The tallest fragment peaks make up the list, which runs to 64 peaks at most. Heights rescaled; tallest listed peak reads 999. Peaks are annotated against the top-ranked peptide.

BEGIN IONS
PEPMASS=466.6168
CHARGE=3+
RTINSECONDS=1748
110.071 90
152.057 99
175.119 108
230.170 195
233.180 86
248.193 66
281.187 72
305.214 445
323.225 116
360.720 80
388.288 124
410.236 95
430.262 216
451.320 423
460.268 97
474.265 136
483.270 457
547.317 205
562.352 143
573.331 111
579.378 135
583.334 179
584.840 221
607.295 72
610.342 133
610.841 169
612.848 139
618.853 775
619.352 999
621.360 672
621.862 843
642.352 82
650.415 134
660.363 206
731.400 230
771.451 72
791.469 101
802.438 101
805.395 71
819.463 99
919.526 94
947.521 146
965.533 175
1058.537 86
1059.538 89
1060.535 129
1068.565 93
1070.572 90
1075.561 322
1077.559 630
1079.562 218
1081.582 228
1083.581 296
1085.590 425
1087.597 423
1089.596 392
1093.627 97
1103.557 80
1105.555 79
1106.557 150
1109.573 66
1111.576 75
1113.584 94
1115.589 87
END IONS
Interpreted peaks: 451.32 = y1 | 579.38 = y2 | 650.42 = y3 | 819.46 = b5 | 410.24 = b5++ | 947.52 = b6 | 474.27 = b6++ | 562.35 = y2-NH3 | 573.33 = b2-NH3 | 660.36 = b3-NH3 | 731.40 = b4-NH3 | 802.44 = b5-NH3 | 791.47 = a5 | 919.53 = a6 | 305.21 = intact tag
Ranking: {"[+304.2071]-RESAAQK[+304.2071]": "fairly confident, 90%"}
Modified residues: a TMTpro tag on the N-terminus and a TMTpro tag on K7
Molecular formula: C47[13C]14H106N14[15N]4O18
Precursor error: +0.2 ppm
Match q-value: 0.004
Observed mass: 1396.829 Da
Order not shown by the fragments: R1-A4

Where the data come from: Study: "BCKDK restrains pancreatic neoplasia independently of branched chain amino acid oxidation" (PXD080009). Organism of origin: Mus musculus. Sample conditions: material: pancreas tissue; extract: phosphopeptide enrichment (Fe-NTA). Protease for the digest: trypsin. MS2 spectra: HCD, acquired on Orbitrap Fusion Lumos.